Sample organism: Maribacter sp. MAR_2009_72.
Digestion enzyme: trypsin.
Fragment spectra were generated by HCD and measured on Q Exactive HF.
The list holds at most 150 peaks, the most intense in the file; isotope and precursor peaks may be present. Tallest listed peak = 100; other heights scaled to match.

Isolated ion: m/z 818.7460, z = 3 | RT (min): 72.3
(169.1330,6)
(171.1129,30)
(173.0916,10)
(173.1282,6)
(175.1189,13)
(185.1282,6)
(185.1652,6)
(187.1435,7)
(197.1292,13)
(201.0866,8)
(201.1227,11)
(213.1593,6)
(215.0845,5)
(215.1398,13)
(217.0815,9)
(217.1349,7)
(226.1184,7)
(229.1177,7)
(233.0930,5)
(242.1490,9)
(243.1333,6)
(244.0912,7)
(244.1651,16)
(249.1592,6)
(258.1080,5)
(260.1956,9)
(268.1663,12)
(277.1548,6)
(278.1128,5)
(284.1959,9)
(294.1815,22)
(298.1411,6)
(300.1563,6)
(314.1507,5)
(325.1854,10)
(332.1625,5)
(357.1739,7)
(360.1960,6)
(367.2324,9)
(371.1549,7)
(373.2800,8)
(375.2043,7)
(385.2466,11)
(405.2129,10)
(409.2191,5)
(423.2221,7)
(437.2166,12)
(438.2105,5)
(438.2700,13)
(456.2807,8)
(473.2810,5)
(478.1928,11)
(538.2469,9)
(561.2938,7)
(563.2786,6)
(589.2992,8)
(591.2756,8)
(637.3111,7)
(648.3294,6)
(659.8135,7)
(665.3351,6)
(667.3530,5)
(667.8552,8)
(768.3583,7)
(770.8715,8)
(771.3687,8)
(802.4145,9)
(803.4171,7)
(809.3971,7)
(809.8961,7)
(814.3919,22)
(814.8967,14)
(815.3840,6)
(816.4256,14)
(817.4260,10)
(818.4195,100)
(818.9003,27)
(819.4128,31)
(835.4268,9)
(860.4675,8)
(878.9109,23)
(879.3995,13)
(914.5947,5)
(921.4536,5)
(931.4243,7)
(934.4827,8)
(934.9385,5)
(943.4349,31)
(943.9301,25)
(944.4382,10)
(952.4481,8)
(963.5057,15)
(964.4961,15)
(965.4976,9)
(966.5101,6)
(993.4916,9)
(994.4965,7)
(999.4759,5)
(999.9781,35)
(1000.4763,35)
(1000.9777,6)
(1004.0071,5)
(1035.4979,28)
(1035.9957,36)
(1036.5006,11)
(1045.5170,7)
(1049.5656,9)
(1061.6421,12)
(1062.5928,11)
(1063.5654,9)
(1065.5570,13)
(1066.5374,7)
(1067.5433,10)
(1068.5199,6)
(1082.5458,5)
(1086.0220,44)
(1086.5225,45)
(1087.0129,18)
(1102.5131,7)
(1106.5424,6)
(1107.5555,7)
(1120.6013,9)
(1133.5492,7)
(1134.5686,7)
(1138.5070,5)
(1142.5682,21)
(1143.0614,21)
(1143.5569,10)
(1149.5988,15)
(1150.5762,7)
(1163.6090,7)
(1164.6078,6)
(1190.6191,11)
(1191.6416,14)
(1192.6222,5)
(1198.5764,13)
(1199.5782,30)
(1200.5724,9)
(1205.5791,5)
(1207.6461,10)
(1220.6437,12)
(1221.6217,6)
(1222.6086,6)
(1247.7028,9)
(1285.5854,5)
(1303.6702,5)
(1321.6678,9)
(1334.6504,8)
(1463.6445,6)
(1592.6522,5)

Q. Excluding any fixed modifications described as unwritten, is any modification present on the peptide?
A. None to report.

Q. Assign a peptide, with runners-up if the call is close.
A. AVITALEESPDRIQYMVDEFK
Confidence: secure, 99%

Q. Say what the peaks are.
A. 171.1129 = b(2), 277.1548 = y(2)-17, 284.1959 = b(3), 294.1815 = y(2), 367.2324 = b(4)-18, 385.2466 = b(4), 405.2129 = y(3)-18, 423.2221 = y(3), 438.2700 = b(5)-18, 456.2807 = b(5), 538.2469 = y(4), 637.3111 = y(5), 768.3583 = y(6), 770.8715 = y(12)^2, 771.3687 = y(12)^2 isotope, 814.3919 = y(13)^2, 814.8967 = y(13)^2 isotope, 835.4268 = b(15)-17^2, 878.9109 = y(14)^2, 931.4243 = y(7), 943.4349 = y(15)^2, 943.9301 = y(15)^2 isotope, 944.4382 = y(15)^2 2nd isotope, 999.9781 = y(16)^2, 1000.4763 = y(16)^2 isotope, 1000.9777 = y(16)^2 2nd isotope, 1035.4979 = y(17)^2, 1035.9957 = y(17)^2 isotope, 1036.5006 = y(17)^2 2nd isotope, 1086.0220 = y(18)^2, 1086.5225 = y(18)^2 isotope, 1133.5492 = y(19)-18^2, 1142.5682 = y(19)^2, 1143.0614 = y(19)^2 isotope, 1143.5569 = y(19)^2 2nd isotope

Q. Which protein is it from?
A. Aminotransferase (CJ263_13765, A0A223V7C1, Maribacter cobaltidurans), residues 279 to 299.

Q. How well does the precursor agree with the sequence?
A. Calculation gives m/z 818.7456, hence an error of +0.5 ppm.

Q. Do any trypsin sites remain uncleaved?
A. Number missed: 1, directly after R12.